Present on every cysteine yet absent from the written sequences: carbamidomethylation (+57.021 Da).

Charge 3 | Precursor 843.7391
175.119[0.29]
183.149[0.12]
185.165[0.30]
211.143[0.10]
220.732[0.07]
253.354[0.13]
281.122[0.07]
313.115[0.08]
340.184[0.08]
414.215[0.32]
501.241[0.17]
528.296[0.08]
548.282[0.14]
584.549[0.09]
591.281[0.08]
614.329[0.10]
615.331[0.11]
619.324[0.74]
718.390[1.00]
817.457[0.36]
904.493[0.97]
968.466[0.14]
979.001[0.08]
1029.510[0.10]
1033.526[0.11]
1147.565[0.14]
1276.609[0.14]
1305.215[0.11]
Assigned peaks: 175.119 [y1 +R] | 548.282 [y4 +EML] | 619.324 [y5 +A] | 718.390 [y6 +V] | 817.457 [y7 +V] | 904.493 [y8 +S] | 1033.526 [y9 +E] | 1147.565 [y10 +N] | 1276.609 [y11 +E] | 185.165 [a2] | 183.149 [int. PI-28] | 211.143 [int. PI] | 340.184 [int. PIE]
Top candidate: IVYSTCTMSPIENESVVAEMLR
Match probability: 0.90
PTMs: only the fixed ones | Calculated monoisotopic mass: 2528.1961 Da | Precursor error: -0.2 ppm | Explained intensity: 72% | Bond coverage: 9 of 21 | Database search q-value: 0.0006 | Protein match: tRNA (cytosine(34)-C(5))-methyltransferase (NEMVEDRAFT_v1g20689, A7SAM8) | Residues: 278-299 | Observed mass: 2528.195 Da | Stretches of unproven order: I1-I11, E19-L21

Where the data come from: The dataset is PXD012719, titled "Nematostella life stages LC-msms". Source species: Nematostella vectensis. Proteolysis: trypsin. The peptides were measured on Q Exactive. Fragments with a clear isotope pattern were recalculated as singly charged ions.